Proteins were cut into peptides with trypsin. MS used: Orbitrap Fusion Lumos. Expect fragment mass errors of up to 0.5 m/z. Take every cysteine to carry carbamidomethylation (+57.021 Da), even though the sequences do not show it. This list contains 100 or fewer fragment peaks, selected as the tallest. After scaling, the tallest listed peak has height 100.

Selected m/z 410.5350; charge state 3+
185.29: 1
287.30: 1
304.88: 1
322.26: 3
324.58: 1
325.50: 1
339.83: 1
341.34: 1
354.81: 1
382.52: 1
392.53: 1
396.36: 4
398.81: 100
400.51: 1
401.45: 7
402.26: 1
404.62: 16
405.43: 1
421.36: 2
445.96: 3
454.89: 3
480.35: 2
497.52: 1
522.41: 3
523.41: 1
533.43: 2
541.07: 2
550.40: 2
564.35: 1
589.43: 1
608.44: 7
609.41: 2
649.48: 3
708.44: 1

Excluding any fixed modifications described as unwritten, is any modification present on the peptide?
Nope.

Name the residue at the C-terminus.
Residue: arginine (R).

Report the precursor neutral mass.
That works out to 1228.583 Da: (m/z − 1.00728) × 3.

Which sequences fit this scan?
1. RDEYGSTVFR 99%

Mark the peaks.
{"y2": 322.26, "b7-H2O²⁺": 396.36, "b3": 401.45, "b3 isotope": 402.26, "prec-H2O³⁺": 404.62, "b8-H2O²⁺": 445.96, "b8²⁺": 454.89, "y4": 522.41, "y4 isotope": 523.41, "y6-NH3": 649.48}

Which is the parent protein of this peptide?
etheroleic acid synthase (CYP74K2, D8S630), residues 42 to 51; number of other genes with the same peptide: 4.

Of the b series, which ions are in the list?
b3 and b8.

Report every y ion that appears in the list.
y2 and y4.